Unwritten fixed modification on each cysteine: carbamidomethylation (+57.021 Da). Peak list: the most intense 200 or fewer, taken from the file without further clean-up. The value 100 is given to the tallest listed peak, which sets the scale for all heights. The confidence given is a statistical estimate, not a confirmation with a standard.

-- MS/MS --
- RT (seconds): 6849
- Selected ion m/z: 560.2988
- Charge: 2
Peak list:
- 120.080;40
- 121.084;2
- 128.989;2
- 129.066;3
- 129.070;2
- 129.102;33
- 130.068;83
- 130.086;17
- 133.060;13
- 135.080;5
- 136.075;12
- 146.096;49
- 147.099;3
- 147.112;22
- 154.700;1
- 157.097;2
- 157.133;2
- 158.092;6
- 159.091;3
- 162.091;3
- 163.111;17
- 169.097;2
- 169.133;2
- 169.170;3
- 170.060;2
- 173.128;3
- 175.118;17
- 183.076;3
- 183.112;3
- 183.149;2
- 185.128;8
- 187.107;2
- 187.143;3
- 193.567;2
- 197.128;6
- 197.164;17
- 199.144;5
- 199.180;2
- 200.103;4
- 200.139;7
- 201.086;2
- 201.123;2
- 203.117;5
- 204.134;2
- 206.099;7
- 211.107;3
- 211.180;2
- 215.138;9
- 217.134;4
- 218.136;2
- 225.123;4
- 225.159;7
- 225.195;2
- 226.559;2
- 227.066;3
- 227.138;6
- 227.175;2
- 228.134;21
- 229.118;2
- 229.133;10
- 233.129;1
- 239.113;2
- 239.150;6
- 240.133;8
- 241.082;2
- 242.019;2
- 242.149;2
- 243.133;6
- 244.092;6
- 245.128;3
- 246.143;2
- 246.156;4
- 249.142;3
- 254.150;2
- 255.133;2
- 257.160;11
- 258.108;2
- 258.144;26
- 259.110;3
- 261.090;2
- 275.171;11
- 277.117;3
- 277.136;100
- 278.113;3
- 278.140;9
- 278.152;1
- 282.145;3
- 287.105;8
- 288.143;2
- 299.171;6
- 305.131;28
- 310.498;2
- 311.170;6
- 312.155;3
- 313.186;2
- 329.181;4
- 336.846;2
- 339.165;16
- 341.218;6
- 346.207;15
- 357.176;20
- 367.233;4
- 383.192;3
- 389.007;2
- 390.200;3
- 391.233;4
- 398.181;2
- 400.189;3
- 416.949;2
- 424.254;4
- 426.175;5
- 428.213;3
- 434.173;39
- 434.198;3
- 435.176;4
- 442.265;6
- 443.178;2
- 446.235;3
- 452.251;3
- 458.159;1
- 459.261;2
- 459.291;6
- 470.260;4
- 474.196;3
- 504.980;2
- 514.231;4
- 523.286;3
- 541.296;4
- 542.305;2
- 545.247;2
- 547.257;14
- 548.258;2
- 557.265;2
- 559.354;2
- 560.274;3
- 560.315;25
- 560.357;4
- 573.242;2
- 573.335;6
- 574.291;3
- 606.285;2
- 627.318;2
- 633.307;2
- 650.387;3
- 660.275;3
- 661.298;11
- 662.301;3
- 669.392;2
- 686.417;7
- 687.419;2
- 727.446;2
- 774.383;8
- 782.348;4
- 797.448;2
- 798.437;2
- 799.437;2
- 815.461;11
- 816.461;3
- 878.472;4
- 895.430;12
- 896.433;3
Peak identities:
- F immonium, 120.08
- F immonium 13C, 121.08
- y1-H2O, 129.10
- y1-NH3, 130.09
- a1, 146.10
- a1 13C, 147.10
- y1, 147.11
- internal LA-CO, 157.13
- internal LA, 185.13
- internal AQ, 200.10
- internal LN-CO, 200.14
- internal EL-CO, 215.14
- internal EL-H2O, 225.12
- internal LN, 228.13
- internal EL, 243.13
- y2-H2O, 257.16
- y2-NH3, 258.14
- internal ME, 261.09
- y2, 275.17
- a2, 277.14
- a2 13C, 278.14
- internal NLA, 299.17
- b2, 305.13
- internal LAQ, 313.19
- y3-NH3, 329.18
- internal ELN-H2O, 339.17
- internal LNL, 341.22
- y3, 346.21
- internal ELN, 357.18
- b3, 434.17
- b3 13C, 435.18
- y4-NH3, 442.27
- y4, 459.29
- internal ELNL, 470.26
- b4, 547.26
- b4 13C, 548.26
- y5, 573.34
- a5, 633.31
- b5, 661.30
- b5 13C, 662.30
- y6-NH3, 669.39
- y6, 686.42
- y6 13C, 687.42
- b6, 774.38
- y7-H2O, 797.45
- y7-NH3, 798.44
- y7-NH3 13C, 799.44
- y7, 815.46
- y7 13C, 816.46
Candidate sequences:
#1 [+26.0157]-FMELNLAQK - 0.90
PTMs: an acetaldehyde adduct on the N-terminus; Theoretical neutral mass: 1118.5794 Da; Precursor error: +3.2 ppm; Matched intensity: 55%; From protein: Prefoldin subunit 3 (VBP1, P61758); Precursor neutral mass: 1118.583 Da; Order not fixed by the main ion series: F1-M2

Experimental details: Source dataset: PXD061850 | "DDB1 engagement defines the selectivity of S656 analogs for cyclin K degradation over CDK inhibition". The origin of the sample is Homo sapiens. Recorded for this sample: strain: OCI-AML5; material: cells. Digest: trypsin. Acquisition details: instrument Q Exactive HF, fragmentation HCD.